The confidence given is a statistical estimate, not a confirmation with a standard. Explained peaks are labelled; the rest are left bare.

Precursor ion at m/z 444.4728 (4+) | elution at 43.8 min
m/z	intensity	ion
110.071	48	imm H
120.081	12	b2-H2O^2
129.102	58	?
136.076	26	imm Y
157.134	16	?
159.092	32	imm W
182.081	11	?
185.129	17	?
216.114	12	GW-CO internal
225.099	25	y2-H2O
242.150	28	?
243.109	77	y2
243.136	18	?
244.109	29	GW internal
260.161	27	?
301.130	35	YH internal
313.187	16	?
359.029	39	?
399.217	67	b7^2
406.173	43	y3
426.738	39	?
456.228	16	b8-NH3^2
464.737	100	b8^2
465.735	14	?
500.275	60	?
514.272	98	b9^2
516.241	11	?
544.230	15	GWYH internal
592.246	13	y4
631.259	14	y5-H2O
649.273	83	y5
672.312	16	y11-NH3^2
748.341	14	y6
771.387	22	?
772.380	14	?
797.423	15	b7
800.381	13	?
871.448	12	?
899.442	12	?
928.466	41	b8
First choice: KQTGRPEMVVGWYHS (high)
Mods: none; Molecular formula: C79H119N23O22S; Theoretical neutral mass: 1773.8621 Da; Explained intensity: 66%; From protein: 26S proteasome non-ATPase regulatory subunit 14 (PSMD14, O00487); Location: 100-114; Species: Homo sapiens; Order taken from the database: K1-E7, H14-S15

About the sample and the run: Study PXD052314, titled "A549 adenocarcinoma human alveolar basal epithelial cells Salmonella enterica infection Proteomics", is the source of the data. Species in the dataset: Escherichia coli and Homo sapiens. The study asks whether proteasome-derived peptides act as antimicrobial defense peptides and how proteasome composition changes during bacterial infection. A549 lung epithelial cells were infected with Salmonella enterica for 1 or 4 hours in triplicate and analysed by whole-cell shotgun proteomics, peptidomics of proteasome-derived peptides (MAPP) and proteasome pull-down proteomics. Recorded for this sample: strain: A549; material: cells. Enzyme: none (no digestion step). The spectra come from Orbitrap Exploris 480, and fragmentation was by HCD.